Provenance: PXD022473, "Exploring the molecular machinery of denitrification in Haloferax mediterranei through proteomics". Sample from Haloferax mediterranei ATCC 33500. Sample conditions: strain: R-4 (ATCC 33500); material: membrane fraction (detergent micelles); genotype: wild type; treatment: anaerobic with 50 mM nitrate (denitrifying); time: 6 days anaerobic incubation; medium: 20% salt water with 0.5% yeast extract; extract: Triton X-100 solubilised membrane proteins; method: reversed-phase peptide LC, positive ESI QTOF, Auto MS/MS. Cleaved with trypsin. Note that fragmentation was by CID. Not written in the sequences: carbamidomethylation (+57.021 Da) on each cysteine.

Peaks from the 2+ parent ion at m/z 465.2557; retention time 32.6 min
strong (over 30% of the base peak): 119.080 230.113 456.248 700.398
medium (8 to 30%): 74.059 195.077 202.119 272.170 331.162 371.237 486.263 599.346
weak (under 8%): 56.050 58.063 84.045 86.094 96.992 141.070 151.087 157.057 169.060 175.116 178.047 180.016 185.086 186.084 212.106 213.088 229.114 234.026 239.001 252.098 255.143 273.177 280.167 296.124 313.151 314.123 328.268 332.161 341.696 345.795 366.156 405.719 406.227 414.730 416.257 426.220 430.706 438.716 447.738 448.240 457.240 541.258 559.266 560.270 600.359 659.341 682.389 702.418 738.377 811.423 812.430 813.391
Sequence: TQTLDVPR, probability 0.99
Modifications: none; Intensity explained: 68%; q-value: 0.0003; Measured neutral mass: 928.497 Da; Order not fixed by the main ion series: none
Assignments:
* 230.113 = b2
* 700.398 = y6
* 456.248 = prec-18(2+)
* 599.346 = y5
* 74.059 = a1
* 486.263 = y4
* 371.237 = y3
* 272.170 = y2
* 331.162 = b3
* 202.119 = a2
* 313.151 = b3-18
* 212.106 = b2-18
* 255.143 = y2-17
* 175.116 = y1
* 414.730 = y7(2+)
* 405.719 = y7-18(2+)
* 541.258 = b5-18
* 213.088 = b2-17
* 341.696 = y6-18(2+)
* 682.389 = y6-18
* 86.094 = L/I immonium
* 811.423 = y7-17
* 84.045 = Q-17 immonium
* 559.266 = b5